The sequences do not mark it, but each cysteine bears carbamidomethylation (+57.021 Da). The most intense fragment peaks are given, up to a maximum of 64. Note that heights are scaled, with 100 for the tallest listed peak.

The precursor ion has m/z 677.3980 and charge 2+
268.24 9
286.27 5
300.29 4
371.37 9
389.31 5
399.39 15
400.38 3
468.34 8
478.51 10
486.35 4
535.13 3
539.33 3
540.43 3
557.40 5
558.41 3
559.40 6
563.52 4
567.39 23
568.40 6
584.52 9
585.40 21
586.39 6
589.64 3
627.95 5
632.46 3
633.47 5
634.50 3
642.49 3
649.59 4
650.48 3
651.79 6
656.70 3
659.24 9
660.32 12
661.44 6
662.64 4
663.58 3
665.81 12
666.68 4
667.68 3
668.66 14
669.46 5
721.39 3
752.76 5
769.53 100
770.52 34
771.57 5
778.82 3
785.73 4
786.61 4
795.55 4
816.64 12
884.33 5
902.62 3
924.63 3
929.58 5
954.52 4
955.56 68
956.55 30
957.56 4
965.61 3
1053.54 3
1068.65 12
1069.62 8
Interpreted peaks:
m/z 389.31: y3+
m/z 559.40: y5+
m/z 769.53: y7+
m/z 955.56: y8+
m/z 478.51: y8++
m/z 1068.65: y9+
m/z 584.52: y10++
m/z 627.95: y11++
m/z 286.27: b3+
m/z 399.39: b4+
m/z 585.40: b5+
m/z 795.55: b7+
m/z 965.61: b9+
m/z 268.24: b3-H2O+
m/z 567.39: b5-H2O+
m/z 371.37: a4+
m/z 557.40: a5+
m/z 668.66: prec-H2O++
m/z 400.38: b4+ M+1
m/z 586.39: b5+ M+1
m/z 770.52: y7+ M+1
m/z 956.55: y8+ M+1
m/z 1069.62: y9+ M+1
Best match: VSVIWPIGIVDR - 99%
PTMs: none | Calculated mass: 1352.7816 Da | Precursor error: -0.1 ppm | Explained intensity: 68% | Stretches of unproven order: P6-I7, G8-I9, V10-R12

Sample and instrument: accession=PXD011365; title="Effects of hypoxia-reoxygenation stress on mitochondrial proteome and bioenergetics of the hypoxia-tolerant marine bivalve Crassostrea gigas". Source species: Magallana gigas. Sample details: material: gill mitochondria; extract: phosphoprotein-enriched mitochondrial proteins. Proteolytic enzyme: trypsin. Fragment tolerance: 0.5 m/z.